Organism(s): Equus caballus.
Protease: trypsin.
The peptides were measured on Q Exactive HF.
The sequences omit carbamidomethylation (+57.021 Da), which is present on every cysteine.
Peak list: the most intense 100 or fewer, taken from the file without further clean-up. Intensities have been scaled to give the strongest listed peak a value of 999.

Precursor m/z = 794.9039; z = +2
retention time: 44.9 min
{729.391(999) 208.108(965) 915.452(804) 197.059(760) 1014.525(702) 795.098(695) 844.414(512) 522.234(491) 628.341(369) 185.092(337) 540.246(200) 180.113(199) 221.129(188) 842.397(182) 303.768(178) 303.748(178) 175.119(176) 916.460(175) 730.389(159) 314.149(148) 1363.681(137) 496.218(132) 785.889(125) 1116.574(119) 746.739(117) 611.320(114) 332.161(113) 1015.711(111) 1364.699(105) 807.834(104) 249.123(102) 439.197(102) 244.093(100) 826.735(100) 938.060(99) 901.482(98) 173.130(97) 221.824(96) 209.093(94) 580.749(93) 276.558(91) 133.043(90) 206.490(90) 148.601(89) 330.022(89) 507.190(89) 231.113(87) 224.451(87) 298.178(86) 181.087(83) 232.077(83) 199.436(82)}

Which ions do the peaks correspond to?
175.119 y1, 208.108 b2-H2O, 209.093 b2-NH3, 221.129 internal-FT-CO, 231.113 internal-FT-H2O, 244.093 internal-EN, 249.123 internal-FT, 611.320 y5-NH3, 628.341 y5, 729.391 y6, 730.389 y6 M+1, 785.889 precursor-H2O^2, 842.397 b8-H2O, 844.414 y7, 915.452 y8, 916.460 y8 M+1, 1014.525 y9, 1363.681 y12

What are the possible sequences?
1. QPFTTVADTPENLR (high, 99%)

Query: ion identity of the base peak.
m/z 729.391 corresponds to y6, i.e. the last 6 residues (TPENLR), charge 1+.